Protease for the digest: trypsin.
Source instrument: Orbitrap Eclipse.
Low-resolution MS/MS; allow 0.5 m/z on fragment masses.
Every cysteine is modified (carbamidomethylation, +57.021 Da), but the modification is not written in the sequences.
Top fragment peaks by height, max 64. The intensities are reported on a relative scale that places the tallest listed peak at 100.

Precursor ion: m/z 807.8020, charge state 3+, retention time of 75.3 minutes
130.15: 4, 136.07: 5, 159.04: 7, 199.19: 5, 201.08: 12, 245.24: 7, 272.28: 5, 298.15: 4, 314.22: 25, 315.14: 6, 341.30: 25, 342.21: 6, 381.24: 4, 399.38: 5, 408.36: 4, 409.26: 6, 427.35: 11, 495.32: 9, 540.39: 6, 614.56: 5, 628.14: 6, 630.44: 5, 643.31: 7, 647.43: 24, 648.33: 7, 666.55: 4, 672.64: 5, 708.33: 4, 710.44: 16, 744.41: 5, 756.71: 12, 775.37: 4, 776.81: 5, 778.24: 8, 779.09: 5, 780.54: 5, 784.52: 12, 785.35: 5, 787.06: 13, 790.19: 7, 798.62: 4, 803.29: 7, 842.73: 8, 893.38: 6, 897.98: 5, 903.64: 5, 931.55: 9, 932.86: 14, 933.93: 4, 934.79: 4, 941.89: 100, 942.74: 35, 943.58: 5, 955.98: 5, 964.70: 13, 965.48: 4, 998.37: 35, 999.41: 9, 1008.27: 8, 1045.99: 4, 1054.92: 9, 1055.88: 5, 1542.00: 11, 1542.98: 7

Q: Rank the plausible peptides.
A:
1. EALILPTATPPRPIPSLGQQPPK, probability 99%

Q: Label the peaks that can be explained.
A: 341.30 (y3 +PPK) | 756.71 (y14++) | 842.73 (y16++ +AT) | 941.89 (y18++ +PT) | 998.37 (y19++ +L) | 1054.92 (y20++ +I) | 201.08 (b2 +EA) | 314.22 (b3 +L) | 427.35 (b4 +I) | 540.39 (b5 +L) | 784.52 (b15++) | 130.15 (y1-NH3) | 932.86 (y18-H2O++) | 409.26 (b4-H2O) | 710.44 (a7)

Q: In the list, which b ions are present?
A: b2, b3, b4, b5 and b15.

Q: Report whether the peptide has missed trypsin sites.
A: Zero missed sites.